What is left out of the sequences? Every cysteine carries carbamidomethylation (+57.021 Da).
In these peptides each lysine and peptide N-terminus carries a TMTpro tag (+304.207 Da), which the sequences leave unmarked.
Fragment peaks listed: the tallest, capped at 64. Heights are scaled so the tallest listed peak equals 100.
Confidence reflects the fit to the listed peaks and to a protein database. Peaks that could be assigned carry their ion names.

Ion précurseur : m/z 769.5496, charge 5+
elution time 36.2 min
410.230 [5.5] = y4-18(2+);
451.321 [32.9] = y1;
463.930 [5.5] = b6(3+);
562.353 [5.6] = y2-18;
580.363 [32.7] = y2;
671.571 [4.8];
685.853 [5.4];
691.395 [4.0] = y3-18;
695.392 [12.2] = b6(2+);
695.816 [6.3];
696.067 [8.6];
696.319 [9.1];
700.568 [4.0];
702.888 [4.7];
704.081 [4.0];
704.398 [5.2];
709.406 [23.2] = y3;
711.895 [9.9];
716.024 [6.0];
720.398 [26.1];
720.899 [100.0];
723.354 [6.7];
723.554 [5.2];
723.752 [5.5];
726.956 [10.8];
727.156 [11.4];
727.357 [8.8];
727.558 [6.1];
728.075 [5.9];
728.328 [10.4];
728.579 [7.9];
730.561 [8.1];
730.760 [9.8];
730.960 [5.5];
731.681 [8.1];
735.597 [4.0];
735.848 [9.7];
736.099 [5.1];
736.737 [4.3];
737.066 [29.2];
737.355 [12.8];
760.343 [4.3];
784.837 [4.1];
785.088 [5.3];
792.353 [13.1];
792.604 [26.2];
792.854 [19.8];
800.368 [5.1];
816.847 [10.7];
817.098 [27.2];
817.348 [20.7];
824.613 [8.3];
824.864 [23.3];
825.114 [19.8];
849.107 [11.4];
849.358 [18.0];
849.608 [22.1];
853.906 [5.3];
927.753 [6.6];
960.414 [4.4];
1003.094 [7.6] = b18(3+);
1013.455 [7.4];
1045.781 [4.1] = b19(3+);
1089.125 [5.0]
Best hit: RKHDEDQHS[Phospho]EHS[Phospho]HQDQDEQEEK
Posterior probability: 0.60
Runners-up: none in contention

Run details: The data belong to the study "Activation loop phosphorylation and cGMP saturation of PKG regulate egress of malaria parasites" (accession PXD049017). Sample from Plasmodium falciparum 3D7. Sample conditions: strain: 3D7; material: schizonts; treatment: compound 2 for 2 h then washout for 15 min; extract: phosphopeptides (SMOAC TiO2 and Fe-NTA), high pH reversed-phase fraction; tmt mix: PKG-GFP control, pkg T695A and pkg T695E lines (rapamycin treated), 3 biological x 2 technical replicates; fraction: 4. Enzymatic digestion was performed using trypsin. Precursors were fragmented using CID; instrument: Orbitrap Eclipse.